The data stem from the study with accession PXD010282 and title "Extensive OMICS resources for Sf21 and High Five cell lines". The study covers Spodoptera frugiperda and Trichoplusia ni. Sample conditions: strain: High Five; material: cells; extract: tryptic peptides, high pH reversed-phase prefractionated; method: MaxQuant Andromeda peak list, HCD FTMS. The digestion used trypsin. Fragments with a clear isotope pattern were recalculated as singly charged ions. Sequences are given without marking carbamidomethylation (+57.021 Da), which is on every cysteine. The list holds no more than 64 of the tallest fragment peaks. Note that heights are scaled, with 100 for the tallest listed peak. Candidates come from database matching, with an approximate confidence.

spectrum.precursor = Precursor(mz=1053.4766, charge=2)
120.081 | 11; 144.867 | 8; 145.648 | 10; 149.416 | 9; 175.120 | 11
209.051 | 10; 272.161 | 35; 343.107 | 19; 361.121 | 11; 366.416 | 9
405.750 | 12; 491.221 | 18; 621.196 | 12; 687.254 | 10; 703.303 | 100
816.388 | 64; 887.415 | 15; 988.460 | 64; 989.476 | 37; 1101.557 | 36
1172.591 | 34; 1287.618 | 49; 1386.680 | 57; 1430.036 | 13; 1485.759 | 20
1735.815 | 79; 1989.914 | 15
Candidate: EACMEVVDAITALPDSNDR [very high, 99%]
Error: -0.9 ppm
Intensity explained: 66%
Cleavages seen: 12 of 18
From protein: Ran GTPase-activating protein 1 isoform X1 (LOC113491648, A0A7E5V8A8)
Stretches of unproven order: E1-C3, M4-E5, P14-D15, S16-D18
Assignments: y1 +R 175.120 | y4 +SND 491.221 | y6 +PD 703.303 | y7 +L 816.388 | y8 +A 887.415 | y9 +T 988.460 | y10 +I 1101.557 | y11 +A 1172.591 | y12 +D 1287.618 | y13 +V 1386.680 | y14 +V 1485.759 | b3 +EAC 361.121 | b5 +ME 621.196 | b3-H2O 343.107